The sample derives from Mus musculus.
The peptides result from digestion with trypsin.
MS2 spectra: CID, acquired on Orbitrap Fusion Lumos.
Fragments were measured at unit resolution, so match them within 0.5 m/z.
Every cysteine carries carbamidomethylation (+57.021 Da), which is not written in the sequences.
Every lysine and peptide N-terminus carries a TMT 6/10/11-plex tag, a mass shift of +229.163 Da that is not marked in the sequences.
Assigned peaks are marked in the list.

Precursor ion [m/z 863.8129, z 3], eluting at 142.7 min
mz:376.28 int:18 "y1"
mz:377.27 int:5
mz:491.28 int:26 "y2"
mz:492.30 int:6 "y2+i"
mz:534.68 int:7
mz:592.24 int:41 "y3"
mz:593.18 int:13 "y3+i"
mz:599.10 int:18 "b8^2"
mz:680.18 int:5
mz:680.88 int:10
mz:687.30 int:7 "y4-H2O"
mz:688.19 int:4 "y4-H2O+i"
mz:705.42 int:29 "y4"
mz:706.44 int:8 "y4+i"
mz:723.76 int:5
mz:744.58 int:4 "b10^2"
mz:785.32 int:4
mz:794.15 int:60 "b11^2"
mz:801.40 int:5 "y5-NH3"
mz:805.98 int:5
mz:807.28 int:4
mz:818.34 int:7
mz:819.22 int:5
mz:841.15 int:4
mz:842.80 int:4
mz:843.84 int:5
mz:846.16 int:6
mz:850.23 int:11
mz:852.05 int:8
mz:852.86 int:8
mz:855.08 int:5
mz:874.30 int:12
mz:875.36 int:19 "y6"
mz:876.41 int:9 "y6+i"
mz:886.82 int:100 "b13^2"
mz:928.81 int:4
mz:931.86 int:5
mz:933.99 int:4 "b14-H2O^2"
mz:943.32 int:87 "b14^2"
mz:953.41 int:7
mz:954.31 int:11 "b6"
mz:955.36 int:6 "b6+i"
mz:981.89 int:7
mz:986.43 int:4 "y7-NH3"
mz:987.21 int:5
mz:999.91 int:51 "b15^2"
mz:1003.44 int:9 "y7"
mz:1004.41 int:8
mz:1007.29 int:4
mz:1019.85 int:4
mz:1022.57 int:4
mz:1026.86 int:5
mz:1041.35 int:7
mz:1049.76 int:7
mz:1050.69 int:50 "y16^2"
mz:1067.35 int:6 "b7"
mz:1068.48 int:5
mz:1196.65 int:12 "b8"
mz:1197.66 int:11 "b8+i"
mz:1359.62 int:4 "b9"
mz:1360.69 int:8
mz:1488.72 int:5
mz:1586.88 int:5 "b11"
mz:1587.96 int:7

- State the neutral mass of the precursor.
  2588.417 Da [(m/z − 1.00728) × 3].

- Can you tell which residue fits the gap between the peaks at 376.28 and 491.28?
  The separation is 115.00, consistent with aspartate (D) at residue mass 115.03.

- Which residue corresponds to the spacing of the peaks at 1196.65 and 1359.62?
  Observed difference: 162.97. Matching residue: tyrosine (Y). Residue mass: 163.06.

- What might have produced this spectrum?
  * FIDSYVLEYQVQGLLTDK 99%

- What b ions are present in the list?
  b6, b7, b8, b9, b10, b11, b13, b14 and b15.